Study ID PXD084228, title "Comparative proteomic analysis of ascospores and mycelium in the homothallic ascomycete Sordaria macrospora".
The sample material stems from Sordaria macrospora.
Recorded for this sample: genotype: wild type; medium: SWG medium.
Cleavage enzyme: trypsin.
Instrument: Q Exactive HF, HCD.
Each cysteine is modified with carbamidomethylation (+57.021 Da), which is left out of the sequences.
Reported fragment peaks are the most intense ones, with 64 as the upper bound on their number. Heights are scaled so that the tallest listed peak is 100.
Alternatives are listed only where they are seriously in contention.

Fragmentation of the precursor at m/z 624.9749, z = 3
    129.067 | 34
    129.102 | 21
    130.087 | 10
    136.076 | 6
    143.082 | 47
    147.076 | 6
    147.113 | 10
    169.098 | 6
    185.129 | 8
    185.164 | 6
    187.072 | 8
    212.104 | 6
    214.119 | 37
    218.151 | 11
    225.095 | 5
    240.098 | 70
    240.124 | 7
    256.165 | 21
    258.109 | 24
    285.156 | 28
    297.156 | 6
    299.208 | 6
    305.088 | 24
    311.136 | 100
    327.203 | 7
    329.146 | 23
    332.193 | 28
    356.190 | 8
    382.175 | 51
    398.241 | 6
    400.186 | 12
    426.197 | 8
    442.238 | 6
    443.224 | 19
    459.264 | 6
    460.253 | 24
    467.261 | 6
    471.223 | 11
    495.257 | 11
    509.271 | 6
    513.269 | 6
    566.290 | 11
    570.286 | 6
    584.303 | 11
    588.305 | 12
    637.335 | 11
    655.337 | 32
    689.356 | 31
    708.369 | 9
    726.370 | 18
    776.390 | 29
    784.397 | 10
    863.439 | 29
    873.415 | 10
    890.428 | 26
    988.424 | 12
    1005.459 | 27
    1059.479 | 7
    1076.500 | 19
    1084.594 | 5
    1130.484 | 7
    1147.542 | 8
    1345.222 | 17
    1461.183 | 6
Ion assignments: b3-H2O at 311.136, b2-H2O at 240.098, b4-H2O at 382.175, int(AA) at 143.082, int(AAA) at 214.119, b7 at 655.337, y6 at 689.356, y7 at 776.390, y18-H2O(2+) at 863.439, y3 at 332.193, int(AAAA) at 285.156, y9 at 1005.459, y8 at 890.428, b2 at 258.109, y4 at 460.253, b3 at 329.146, y1-H2O at 129.102, int(AAI) at 256.165, y4-NH3 at 443.224, y10 at 1076.500, b8 at 726.370, b4 at 400.186, y5 at 588.305, y9-NH3 at 988.424, b6 at 584.303, b7-H2O at 637.335, b5-H2O at 495.257, y2 at 218.151, b6-H2O at 566.290, y1 at 147.113, y8-NH3 at 873.415, y1-NH3 at 130.087, b8-H2O at 708.369, int(AD) at 187.072, y11 at 1147.542, int(AI) at 185.129, y10-NH3 at 1059.479, int(AAIA) at 327.203, y4-H2O at 442.238, b5 at 513.269
What it could be:
  EQAAIAAAAADNSTQQNAK [99%]
PTMs: none
Elemental formula: C75H125N25O31
Bond coverage: 17 of 18
Protein's organism: Sordaria macrospora